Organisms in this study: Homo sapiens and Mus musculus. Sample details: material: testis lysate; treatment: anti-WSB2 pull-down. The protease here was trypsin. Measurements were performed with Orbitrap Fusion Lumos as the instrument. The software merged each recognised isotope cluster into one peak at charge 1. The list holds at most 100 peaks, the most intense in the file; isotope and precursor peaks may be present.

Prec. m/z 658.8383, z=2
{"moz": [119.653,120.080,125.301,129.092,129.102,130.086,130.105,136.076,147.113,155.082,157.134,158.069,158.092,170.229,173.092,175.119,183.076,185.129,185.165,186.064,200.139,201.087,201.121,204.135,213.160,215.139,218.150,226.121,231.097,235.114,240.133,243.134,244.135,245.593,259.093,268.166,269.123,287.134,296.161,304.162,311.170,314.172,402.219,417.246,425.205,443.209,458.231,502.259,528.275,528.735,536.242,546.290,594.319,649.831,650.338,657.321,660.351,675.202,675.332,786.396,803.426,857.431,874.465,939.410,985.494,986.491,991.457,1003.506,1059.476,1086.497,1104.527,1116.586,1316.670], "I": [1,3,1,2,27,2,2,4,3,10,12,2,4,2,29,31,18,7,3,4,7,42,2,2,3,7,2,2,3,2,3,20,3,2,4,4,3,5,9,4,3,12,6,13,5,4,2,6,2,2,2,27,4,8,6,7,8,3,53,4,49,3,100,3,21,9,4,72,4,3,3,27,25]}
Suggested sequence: EALEAKEELER
Chance of being right: 0.99
Molecular formula: C55H93N15O22 | Theoretical neutral mass: 1315.6620 Da | Precursor mass error: +0.1 ppm | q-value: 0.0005 | Neutral mass: 1315.662 Da | Order taken from the database: none
Peak annotations:
| m/z | ion |
|---|---|
| 175.119 | y(1) |
| 304.162 | y(2) |
| 417.246 | y(3) |
| 546.290 | y(4) |
| 675.332 | y(5) |
| 803.426 | y(6) |
| 402.219 | y(6)^2 |
| 874.465 | y(7) |
| 1003.506 | y(8) |
| 502.259 | y(8)^2 |
| 1116.586 | y(9) |
| 594.319 | y(10)^2 |
| 201.087 | b(2) |
| 314.172 | b(3) |
| 158.092 | y(1)-17 |
| 287.134 | y(2)-17 |
| 528.275 | y(4)-18 |
| 786.396 | y(6)-17 |
| 857.431 | y(7)-17 |
| 985.494 | y(8)-18 |
| 183.076 | b(2)-18 |
| 296.161 | b(3)-18 |
| 425.205 | b(4)-18 |
| 173.092 | a(2) |
| 649.831 | precursor-18^2 |
| 1316.670 | precursor |
| 157.134 | int AL-28 |
| 185.129 | int AL |
| 200.139 | int AK |
| 215.139 | int LE-28 |
| 231.097 | int EE-28 |
| 243.134 | int LE |
| 259.093 | int EE |
| 244.135 | int LE+i |
| 650.338 | precursor-18^2+i |
| 986.491 | y(8)-18+i |